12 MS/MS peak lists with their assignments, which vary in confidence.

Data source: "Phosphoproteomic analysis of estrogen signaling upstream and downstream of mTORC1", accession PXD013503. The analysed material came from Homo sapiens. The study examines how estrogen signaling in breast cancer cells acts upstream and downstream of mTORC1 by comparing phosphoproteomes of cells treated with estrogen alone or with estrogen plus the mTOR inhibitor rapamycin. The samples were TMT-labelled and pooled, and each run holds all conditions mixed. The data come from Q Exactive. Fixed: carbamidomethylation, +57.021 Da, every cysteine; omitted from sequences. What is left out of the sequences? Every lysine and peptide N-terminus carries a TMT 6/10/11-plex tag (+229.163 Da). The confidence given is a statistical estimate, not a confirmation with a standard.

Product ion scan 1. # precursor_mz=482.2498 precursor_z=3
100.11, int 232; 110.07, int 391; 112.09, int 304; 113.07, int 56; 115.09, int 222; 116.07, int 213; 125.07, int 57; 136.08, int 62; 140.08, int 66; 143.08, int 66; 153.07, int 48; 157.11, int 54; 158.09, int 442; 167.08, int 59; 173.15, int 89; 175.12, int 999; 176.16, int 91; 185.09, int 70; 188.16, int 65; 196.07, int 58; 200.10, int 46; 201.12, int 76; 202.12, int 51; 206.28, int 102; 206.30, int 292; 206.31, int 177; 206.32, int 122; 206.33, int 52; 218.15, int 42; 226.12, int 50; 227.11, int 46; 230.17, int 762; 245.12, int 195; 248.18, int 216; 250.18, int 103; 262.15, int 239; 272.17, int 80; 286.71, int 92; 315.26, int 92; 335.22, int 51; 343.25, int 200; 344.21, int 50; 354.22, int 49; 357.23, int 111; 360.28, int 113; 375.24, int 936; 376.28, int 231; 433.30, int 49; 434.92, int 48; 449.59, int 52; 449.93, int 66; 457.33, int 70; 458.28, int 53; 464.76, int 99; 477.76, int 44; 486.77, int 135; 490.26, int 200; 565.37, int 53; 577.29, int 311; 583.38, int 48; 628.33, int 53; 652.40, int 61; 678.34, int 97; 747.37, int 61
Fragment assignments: immonium R-NH3 (112.09), y1-H2O (157.11), y1-NH3 (158.09), y1 (175.12), int(LS) (201.12), cleaved tag (230.17), y2-NH3 (245.12), b2^2+ (250.18), y2 (262.15), a1 (315.26), b4-H3PO4^2+ (335.22), b1 (343.25), y3-H2O (357.23), y3 (375.24), prec-H3PO4^3+ (449.59), prec-H3PO4^3+ iso1 (449.93), b7-H3PO4^2+ (486.77), y4 (490.26), y5 (577.29), b3-NH3 (583.38), y6 (678.34), y7-H3PO4 (747.37)
Peptide call: LRTS[Phospho]TSDLSR
Match confidence: 85%
Could also be: LRT[Phospho]STSDLSR 10%

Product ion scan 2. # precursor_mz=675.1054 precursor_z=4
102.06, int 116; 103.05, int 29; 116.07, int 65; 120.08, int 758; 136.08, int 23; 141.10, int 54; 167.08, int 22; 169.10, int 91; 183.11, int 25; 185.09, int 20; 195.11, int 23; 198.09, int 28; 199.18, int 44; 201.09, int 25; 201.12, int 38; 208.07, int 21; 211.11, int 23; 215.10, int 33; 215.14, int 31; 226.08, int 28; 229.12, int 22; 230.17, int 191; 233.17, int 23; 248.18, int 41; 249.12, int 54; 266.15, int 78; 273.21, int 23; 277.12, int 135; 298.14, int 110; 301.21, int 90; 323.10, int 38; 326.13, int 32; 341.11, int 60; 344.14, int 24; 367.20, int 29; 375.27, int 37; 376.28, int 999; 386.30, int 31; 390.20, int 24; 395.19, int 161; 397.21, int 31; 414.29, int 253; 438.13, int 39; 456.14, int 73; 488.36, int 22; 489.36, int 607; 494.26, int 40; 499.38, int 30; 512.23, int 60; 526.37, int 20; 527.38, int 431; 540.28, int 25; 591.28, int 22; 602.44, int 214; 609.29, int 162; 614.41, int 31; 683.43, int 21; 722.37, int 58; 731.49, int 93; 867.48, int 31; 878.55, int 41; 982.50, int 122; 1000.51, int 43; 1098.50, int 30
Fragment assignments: immonium E (102.06), immonium F (120.08), int(PA-CO) (141.10), int(PA) (169.10), int(LS-H2O) (183.11), int(PP) (195.11), int(AE) (201.09), int(LS) (201.12), int(EV-H2O) (211.11), int(VD) (215.10), int(EV) (229.12), cleaved tag (230.17), int(FE-CO) (249.12), int(PPA) (266.15), a1 (273.21), int(FE) (277.12), int(PAE) (298.14), b1 (301.21), int(EVD-H2O) (326.13), int(EVD) (344.14), y1 (376.28), a2 (386.30), int(IFE) (390.20), int(PPAE) (395.19), int(PAEV) (397.21), b2 (414.29), y2 (489.36), int(PPAEV) (494.26), a3 (499.38), int(PAEVD) (512.23), b3 (527.38), y3 (602.44), int(PPAEVD) (609.29), b4 (614.41), b5-H3PO4 (683.43), y4 (731.49), y5 (878.55), b8-H3PO4 (1000.51), b8 (1098.50)
Peptide call: ALLSS[Phospho]SDDPPAEVDIFELLK
Match confidence: 60%
Could also be: ALLSSS[Phospho]DDPPAEVDIFELLK 35%

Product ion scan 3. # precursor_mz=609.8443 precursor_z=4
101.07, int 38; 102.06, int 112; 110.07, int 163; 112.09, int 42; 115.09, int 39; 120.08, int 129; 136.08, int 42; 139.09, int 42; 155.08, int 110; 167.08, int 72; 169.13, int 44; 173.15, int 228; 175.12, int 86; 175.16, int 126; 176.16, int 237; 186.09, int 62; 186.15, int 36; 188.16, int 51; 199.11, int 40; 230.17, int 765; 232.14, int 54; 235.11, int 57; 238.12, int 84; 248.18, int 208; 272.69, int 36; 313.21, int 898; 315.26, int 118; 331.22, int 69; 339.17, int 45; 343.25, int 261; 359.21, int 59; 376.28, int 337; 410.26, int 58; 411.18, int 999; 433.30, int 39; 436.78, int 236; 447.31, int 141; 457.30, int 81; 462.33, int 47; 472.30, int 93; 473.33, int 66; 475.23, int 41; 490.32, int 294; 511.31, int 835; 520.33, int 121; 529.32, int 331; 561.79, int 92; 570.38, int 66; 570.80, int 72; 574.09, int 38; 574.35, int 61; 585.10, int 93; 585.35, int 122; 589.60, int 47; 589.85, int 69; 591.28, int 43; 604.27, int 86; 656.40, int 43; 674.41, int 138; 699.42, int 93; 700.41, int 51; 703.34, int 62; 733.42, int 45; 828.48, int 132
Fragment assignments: no assignments
Peptide call: unknown

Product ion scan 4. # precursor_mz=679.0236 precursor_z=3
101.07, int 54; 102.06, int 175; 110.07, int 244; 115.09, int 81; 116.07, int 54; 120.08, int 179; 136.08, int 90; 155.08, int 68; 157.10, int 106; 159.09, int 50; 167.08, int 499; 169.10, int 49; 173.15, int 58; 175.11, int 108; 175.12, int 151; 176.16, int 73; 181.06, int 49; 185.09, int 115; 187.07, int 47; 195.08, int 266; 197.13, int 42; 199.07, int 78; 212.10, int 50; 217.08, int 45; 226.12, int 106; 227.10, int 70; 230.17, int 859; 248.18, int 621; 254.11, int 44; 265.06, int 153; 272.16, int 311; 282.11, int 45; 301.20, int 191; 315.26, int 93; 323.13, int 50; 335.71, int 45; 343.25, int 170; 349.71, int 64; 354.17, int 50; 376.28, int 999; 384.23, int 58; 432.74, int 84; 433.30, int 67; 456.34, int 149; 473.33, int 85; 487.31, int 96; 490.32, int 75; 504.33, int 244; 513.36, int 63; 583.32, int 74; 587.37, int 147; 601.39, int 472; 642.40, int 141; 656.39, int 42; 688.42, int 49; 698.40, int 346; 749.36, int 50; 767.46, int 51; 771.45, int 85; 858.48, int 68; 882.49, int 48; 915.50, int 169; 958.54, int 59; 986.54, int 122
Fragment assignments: immonium Q (101.07), immonium E (102.06), int(GAP) (226.12), cleaved tag (230.17), y3^2+ (301.20), a1 (315.26), y4-H3PO4^2+ (335.71), b1 (343.25), y1 (376.28), y5-H3PO4^2+ (384.23), b2 (456.34), y2-NH3 (487.31), y2 (504.33), b3 (513.36), y3 (601.39), b4 (642.40), y5-H3PO4 (767.46), b5 (771.45), b6 (858.48), b7 (915.50), a8 (958.54), b8 (986.54)
Peptide call: ILGEESGAPSPS[Phospho]PQK
Match confidence: 70%
Could also be: ILGEESGAPS[Phospho]PSPQK 30%

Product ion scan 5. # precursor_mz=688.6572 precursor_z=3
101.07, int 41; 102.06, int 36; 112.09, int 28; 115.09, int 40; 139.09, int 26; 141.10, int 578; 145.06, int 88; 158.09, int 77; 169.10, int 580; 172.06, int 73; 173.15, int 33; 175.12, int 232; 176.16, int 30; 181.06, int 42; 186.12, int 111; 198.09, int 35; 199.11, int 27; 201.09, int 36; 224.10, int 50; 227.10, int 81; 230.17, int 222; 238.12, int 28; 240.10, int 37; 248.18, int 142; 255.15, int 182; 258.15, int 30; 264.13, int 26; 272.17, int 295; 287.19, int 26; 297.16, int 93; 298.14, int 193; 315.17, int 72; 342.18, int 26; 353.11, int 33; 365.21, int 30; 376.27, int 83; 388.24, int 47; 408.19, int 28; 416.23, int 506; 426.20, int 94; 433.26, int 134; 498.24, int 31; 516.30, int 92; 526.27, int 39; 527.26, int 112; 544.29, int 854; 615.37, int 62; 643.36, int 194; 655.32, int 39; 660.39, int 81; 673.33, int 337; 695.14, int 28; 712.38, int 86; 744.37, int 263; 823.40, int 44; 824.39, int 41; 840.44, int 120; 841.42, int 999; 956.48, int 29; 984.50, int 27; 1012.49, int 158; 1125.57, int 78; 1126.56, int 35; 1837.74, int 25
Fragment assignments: immonium Q (101.07), immonium E (102.06), immonium R-NH3 (112.09), int(PA-CO) (141.10), int(GS) (145.06), y1-NH3 (158.09), int(PA) (169.10), y1 (175.12), int(AE) (201.09), cleaved tag (230.17), y2-NH3 (255.15), y5-NH3^2+ (264.13), y2 (272.17), b1 (287.19), int(PAE) (298.14), y3-NH3 (342.18), a2 (388.24), int(PAEQ) (426.20), a3 (516.30), b3 (544.29), a4 (615.37), b4 (643.36), y6-H2O (655.32), y6 (673.33), b5-H3PO4 (712.38), y7 (744.37), y8-H2O (823.40), y8-NH3 (824.39), b6-H3PO4 (840.44), y8 (841.42), b8-H3PO4 (1012.49), b9-H3PO4 (1125.57), y11 (1126.56)
Peptide call: GEQVS[Phospho]QN[Deamidated]GLPAEQGSPR
Match confidence: 90%
Could also be: none found

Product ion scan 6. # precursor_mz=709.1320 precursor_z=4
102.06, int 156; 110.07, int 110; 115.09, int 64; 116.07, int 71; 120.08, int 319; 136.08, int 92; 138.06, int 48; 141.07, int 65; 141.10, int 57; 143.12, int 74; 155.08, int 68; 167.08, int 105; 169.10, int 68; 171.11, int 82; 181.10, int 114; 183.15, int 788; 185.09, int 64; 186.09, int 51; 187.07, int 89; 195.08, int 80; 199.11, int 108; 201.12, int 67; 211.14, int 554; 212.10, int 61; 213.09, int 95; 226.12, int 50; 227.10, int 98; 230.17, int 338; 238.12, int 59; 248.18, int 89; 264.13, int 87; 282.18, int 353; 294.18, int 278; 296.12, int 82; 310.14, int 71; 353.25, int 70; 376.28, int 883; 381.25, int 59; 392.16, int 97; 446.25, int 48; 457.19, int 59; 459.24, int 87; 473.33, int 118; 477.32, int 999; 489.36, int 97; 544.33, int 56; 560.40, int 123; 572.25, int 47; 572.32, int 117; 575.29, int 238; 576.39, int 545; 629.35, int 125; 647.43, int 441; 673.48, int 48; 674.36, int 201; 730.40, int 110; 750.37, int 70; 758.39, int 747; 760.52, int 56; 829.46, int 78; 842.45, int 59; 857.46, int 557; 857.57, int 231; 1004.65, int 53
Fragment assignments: no assignments
Peptide call: none found

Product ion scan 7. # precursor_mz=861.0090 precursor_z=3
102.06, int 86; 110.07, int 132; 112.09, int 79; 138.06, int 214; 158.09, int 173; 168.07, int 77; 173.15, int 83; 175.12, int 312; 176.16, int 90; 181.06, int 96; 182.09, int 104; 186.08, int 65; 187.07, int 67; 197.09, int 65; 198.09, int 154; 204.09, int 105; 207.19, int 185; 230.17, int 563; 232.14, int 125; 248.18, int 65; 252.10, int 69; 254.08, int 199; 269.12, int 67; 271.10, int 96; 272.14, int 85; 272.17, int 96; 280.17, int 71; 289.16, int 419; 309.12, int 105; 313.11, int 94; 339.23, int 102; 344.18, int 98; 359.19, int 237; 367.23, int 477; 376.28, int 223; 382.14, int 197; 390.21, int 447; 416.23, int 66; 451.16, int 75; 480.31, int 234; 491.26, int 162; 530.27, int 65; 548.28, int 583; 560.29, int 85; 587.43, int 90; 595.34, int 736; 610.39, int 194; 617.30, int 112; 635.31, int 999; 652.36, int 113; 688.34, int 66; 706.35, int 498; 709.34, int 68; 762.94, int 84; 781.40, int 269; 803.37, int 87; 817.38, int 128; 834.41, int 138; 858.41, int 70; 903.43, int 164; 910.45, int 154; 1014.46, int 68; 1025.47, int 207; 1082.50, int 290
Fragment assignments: no assignments
Peptide call: not identified

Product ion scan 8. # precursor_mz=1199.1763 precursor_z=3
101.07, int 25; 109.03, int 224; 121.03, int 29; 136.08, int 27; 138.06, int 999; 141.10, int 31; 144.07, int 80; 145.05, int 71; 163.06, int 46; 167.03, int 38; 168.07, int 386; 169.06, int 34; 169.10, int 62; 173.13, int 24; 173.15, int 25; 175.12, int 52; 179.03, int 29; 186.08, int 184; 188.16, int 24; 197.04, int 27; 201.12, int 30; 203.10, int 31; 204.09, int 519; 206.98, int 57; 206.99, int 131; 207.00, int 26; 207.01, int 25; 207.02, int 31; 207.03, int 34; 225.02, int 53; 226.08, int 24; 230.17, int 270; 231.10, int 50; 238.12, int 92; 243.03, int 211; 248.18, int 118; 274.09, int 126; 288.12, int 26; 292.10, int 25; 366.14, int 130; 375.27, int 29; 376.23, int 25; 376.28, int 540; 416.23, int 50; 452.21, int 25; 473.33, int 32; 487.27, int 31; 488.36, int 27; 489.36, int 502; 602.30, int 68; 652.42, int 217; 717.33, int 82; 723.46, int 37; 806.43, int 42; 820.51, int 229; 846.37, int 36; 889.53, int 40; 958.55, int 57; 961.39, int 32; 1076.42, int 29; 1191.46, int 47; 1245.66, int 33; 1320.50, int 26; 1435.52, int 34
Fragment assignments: immonium Q (101.07), immonium Y (136.08), cleaved tag (230.17), int(TEG) (288.12), y1 (376.28), b2 (416.23), b3 (487.27), y2 (489.36), b4 (602.30), y3 (652.42), b5 (717.33), y4 (723.46), y5 (820.51), b6 (846.37), y6-H3PO4 (889.53), b7 (961.39), b8 (1076.42), b9 (1191.46), b10 (1320.50), b11 (1435.52)
Peptide call: GEADDEDDDEDGQDNQGTVTEGSS[Phospho]PAYLK
Match confidence: 90%
Could also be: none found

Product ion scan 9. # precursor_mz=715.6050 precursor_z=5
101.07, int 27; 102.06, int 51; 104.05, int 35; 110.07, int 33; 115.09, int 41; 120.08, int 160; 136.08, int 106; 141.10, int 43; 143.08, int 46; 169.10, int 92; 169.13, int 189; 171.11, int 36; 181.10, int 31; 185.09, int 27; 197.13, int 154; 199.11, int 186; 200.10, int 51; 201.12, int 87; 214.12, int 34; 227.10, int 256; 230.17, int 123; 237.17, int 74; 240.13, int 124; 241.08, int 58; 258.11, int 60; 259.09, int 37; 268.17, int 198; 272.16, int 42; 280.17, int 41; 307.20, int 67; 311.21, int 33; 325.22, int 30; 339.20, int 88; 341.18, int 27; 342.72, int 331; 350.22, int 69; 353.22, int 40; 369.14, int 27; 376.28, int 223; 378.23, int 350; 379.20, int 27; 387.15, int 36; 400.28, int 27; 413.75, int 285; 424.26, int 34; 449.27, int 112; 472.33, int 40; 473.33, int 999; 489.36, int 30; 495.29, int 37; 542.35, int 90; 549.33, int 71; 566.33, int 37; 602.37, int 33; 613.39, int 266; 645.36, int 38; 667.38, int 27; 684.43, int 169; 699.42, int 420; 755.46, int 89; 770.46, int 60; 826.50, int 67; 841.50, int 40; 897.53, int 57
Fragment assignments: no assignments
Peptide call: not identified

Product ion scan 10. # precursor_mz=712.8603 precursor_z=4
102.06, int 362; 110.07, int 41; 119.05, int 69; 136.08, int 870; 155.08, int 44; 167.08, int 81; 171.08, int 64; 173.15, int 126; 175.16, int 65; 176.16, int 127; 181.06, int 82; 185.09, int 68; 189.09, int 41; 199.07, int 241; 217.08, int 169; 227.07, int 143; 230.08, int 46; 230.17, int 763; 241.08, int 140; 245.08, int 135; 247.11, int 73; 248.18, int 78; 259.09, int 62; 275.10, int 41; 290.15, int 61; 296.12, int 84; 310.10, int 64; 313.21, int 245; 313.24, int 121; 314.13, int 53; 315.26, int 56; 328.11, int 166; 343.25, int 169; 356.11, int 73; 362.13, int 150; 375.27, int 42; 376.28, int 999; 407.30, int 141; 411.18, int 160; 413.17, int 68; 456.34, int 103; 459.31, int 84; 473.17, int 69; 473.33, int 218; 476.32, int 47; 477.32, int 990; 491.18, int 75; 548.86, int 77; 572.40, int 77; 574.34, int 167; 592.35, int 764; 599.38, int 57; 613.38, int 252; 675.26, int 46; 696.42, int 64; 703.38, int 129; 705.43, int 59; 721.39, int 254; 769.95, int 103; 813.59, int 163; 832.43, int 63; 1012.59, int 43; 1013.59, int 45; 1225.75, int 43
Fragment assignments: no assignments
Peptide call: none found

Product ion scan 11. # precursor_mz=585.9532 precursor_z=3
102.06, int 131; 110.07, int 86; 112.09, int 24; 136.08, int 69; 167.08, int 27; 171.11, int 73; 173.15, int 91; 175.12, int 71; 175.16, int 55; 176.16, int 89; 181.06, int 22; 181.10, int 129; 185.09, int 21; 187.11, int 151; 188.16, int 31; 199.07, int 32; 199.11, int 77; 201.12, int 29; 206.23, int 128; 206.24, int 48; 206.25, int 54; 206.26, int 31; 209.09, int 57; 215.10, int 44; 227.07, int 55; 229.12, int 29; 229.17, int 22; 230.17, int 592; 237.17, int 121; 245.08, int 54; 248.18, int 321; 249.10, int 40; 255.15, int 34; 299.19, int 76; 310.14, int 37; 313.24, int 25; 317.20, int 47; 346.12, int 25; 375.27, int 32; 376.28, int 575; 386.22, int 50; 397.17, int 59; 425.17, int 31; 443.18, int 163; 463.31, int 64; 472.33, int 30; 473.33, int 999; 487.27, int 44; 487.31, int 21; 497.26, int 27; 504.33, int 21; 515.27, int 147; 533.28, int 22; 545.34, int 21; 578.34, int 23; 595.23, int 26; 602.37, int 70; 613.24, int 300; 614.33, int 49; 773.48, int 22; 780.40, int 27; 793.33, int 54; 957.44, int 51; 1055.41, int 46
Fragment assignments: immonium E (102.06), int(PT-CO) (171.11), int(PT-H2O) (181.10), int(DV-CO) (187.11), int(PT) (199.11), int(VE-CO) (201.12), int(DV) (215.10), int(ED-H2O) (227.07), int(VE) (229.12), cleaved tag (230.17), y2^2+ (237.17), int(ED) (245.08), b1 (317.20), int(TED) (346.12), y1 (376.28), b2-H3PO4 (386.22), int(PTED) (443.18), y2 (473.33), b3-H3PO4 (515.27), b3-H2O (595.23), y3 (602.37), b3 (613.24), b5-H2O (793.33), b7-H3PO4 (957.44), b7 (1055.41)
Peptide call: SS[Phospho]EPTEDVEPK
Match confidence: 50%
Could also be: S[Phospho]SEPTEDVEPK 50%

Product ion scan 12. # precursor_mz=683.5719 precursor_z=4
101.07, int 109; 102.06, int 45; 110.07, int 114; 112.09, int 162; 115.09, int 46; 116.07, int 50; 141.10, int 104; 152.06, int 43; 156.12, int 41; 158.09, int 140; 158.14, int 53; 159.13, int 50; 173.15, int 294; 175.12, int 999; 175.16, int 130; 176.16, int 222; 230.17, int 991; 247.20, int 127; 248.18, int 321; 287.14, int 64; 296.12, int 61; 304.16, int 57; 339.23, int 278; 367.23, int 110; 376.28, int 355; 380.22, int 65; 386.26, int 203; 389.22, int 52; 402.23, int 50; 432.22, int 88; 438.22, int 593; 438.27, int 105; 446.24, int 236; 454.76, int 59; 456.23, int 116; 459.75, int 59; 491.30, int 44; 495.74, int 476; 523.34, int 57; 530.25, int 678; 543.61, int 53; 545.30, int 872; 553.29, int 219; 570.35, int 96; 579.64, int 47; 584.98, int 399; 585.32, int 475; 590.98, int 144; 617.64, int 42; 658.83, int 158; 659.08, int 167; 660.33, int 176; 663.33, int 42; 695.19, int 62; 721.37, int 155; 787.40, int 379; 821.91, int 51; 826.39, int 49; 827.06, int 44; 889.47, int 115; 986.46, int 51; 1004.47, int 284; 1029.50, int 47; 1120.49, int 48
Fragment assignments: immonium Q (101.07), immonium E (102.06), immonium R-NH3 (112.09), y1-NH3 (158.09), y1 (175.12), cleaved tag (230.17), y2-NH3 (287.14), y2 (304.16), y3 (432.22), b6^2+ (438.22), b2 (446.24), b7^2+ (495.74), b8-H3PO4^2+ (530.25), y4 (545.30), int(PKD) (570.35), b3-NH3 (585.32), prec-H3PO4^4+ (658.83), prec-H3PO4^4+ iso1 (659.08), y5 (660.33), y11^2+ (787.40), y12-H3PO4^2+ (821.91), y8-H2O (986.46), y8 (1004.47)
Peptide call: TDRGTDDS[Phospho]PKDSQEDLQER with an M+1 precursor
Match confidence: 99%
Could also be: none found